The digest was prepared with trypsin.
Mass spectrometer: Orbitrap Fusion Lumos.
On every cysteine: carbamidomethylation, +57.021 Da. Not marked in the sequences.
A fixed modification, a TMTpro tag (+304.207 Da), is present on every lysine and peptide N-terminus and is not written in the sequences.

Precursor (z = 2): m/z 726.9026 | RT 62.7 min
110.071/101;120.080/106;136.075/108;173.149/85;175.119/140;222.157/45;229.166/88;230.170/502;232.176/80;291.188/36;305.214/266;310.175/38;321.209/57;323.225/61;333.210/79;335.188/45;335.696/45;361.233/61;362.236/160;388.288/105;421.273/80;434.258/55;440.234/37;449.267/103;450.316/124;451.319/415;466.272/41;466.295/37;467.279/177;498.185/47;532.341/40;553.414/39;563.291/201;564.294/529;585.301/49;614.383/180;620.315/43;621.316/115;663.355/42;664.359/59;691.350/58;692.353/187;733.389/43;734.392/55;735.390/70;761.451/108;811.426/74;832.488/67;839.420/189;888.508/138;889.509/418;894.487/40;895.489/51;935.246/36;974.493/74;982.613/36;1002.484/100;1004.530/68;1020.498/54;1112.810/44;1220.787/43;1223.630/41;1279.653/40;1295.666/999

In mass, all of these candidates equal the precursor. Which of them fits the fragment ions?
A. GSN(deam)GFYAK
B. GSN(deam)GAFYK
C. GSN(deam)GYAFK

Answer: B
Matched b and y ions: 9 for A, 13 for B and 9 for C.

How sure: secure
Peaks accounted for: F immonium = 120.080, Y immonium = 136.075, tag ion = 305.214, b1 = 362.236, a2 = 421.273, b2 = 449.267, y1 = 451.319, b3 = 564.294, y2 = 614.383, b4 = 621.316, a5 = 664.359, b5 = 692.353, y3 = 761.451, a6 = 811.426, y4 = 832.488, b6 = 839.420, y5 = 889.509, a7 = 974.493, b7 = 1002.484, y6 = 1004.530